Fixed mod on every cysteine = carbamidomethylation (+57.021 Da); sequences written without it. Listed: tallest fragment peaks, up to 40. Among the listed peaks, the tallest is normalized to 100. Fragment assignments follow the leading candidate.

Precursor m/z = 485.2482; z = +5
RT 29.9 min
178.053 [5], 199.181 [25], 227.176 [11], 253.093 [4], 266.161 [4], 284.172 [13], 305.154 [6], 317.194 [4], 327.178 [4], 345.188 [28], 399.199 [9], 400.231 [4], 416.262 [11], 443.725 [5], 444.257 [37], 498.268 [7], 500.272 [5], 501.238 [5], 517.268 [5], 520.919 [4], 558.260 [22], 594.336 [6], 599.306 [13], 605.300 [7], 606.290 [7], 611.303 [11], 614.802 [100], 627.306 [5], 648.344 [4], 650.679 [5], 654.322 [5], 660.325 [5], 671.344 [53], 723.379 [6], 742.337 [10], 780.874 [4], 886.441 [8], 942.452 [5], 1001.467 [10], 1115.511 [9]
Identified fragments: 266.161 -> y(2)-H2O+, 284.172 -> y(2)+, 305.154 -> y(5)-H2O++, 317.194 -> a(3)+, 327.178 -> b(3)-H2O+, 345.188 -> b(3)+, 399.199 -> y(3)+, 416.262 -> a(4)+, 444.257 -> b(4)+, 498.268 -> y(4)+, 500.272 -> b(9)++, 520.919 -> y(14)+++, 599.306 -> b(17)+++, 611.303 -> y(17)+++, 627.306 -> y(5)+, 648.344 -> b(6)+, 660.325 -> y(18)+++, 742.337 -> y(6)+, 780.874 -> y(14)++, 942.452 -> y(8)+
Sequence: RSTVFGTLHVAHSSSLDEVDHK
Conf.: 99%
Alternatives: none
Modifications: none | Chemical formula: C104H164N32O35 | Precursor error: +0.4 ppm
Further peaks fit a co-eluting peptide: ILLNDYEYRQK (3+), giving 227.176 -> b(2)+, 594.336 -> y(4)+, 723.379 -> y(5)+, 886.441 -> y(6)+, 1001.467 -> y(7)+, 1115.511 -> y(8)+

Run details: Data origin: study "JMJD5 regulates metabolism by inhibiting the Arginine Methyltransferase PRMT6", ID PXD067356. Organisms in this study: Homo sapiens and Mus musculus. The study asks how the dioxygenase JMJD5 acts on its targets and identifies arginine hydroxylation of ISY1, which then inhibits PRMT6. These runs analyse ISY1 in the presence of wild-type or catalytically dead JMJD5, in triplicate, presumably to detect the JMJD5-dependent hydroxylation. Conditions of this sample: genotype: JMJD5 catalytically dead mutant. Digestion of the proteins employed trypsin. Which instrument and fragmentation? Orbitrap Fusion Lumos and HCD.